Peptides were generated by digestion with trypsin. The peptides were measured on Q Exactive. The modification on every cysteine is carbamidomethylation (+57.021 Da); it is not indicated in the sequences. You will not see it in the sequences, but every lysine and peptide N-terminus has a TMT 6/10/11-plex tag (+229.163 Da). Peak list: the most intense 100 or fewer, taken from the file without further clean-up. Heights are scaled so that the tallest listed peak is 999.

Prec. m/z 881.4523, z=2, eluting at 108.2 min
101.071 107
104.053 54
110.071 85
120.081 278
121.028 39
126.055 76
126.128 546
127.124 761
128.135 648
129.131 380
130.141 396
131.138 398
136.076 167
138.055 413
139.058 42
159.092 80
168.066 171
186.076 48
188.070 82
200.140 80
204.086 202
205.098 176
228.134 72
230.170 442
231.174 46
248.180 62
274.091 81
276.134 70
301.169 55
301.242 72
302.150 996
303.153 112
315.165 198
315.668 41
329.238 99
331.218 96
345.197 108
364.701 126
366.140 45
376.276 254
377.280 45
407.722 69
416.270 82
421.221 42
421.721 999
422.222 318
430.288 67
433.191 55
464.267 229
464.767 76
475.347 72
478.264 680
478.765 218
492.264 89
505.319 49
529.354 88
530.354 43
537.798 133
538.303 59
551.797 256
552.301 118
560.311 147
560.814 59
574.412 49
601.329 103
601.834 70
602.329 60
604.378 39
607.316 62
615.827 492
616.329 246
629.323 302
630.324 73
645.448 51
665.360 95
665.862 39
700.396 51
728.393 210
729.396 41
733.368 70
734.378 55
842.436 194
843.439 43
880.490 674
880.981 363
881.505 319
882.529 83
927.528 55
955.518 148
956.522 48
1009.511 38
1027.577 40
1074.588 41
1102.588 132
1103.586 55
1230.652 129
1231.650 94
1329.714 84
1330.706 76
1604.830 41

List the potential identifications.
DFHVNLFQVMPW 99%

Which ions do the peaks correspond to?
immonium Q = 101.071, immonium M = 104.053, immonium H = 110.071, immonium F = 120.081, reporter = 126.128, reporter = 127.124, reporter = 128.135, reporter = 129.131, reporter = 130.141, reporter = 131.138, immonium W = 159.092, int. NL-CO = 200.140, y1+ = 205.098, int. NL = 228.134, tag ion = 230.170, tag ion isotope = 231.174, int. FQ = 276.134, y2+ = 302.150, y2+ isotope = 303.153, b1+ = 345.197, y3+ = 433.191, a2+ = 464.267, b6++ = 478.264, b6++ isotope = 478.765, b2+ = 492.264, b7++ = 551.797, b7++ isotope = 552.301, a3+ = 601.329, a3+ isotope = 602.329, b8-NH3++ = 607.316, b8++ = 615.827, b8++ isotope = 616.329, b3+ = 629.323, b3+ isotope = 630.324, b9++ = 665.360, b9++ isotope = 665.862, a4+ = 700.396, b4+ = 728.393, b4+ isotope = 729.396, b5+ = 842.436, b5+ isotope = 843.439, a6+ = 927.528, b6+ = 955.518, b6+ isotope = 956.522, a7+ = 1074.588, b7+ = 1102.588, b7+ isotope = 1103.586, b8+ = 1230.652, b8+ isotope = 1231.650, b9+ = 1329.714, b9+ isotope = 1330.706

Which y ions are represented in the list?
y1, y2 and y3.

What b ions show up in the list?
b1, b2, b3, b4, b5, b6, b7, b8 and b9.

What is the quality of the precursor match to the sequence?
The expected m/z is 881.4528, making the error -0.6 ppm.

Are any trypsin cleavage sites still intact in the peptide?
Missed cleavages: none.